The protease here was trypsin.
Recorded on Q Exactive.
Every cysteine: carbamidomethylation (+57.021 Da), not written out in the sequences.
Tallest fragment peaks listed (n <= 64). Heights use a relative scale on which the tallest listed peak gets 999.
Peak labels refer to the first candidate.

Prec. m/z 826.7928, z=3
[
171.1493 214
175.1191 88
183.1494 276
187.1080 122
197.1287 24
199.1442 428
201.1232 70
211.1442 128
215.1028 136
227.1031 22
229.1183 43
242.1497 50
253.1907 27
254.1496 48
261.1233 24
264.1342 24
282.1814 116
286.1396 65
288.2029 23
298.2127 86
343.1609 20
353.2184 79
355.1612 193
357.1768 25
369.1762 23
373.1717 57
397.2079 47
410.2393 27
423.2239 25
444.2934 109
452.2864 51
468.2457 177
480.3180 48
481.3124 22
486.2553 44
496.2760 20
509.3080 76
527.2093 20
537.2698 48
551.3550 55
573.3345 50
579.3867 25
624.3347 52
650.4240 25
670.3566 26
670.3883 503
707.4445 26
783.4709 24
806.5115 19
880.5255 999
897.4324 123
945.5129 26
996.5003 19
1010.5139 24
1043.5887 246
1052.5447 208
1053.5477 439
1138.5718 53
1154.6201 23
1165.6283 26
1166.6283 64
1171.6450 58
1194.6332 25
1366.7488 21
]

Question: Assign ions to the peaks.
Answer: y1 +R = 175.1191, y2 +L = 288.2029, y4 +GV = 444.2934, y5 +E = 573.3345, y6 +P = 670.3883, y7 +I = 783.4709, y8 +P = 880.5255, y9 +Y = 1043.5887, y10 +Q = 1171.6450, b2 +VV = 199.1442, b3 +V = 298.2127, b6 +PLA = 579.3867, b7 +A = 650.4240, b8 +G = 707.4445, b9 +V = 806.5115, b13 = 1194.6332, y10-NH3 = 1154.6201, a2 = 171.1493, PL-CO internal = 183.1494, VD-CO internal = 187.1080, VP internal = 197.1287, DL-CO internal = 201.1232, PL internal = 211.1442, VD internal = 215.1028, PE internal = 227.1031, DL internal = 229.1183, LQ internal = 242.1497, YP internal = 261.1233, PLA internal = 282.1814, VDA internal = 286.1396, AGVD internal = 343.1609, PLAA internal = 353.2184, DLQ internal = 357.1768, VDAS internal = 373.1717, IPEG internal = 397.2079, PLAAG internal = 410.2393, PEGVL internal = 496.2760, PLAAGV internal = 509.3080

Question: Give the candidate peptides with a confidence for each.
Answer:
  VVVPLAAGVDASDLQYPIPEGVLR (confidence 99%)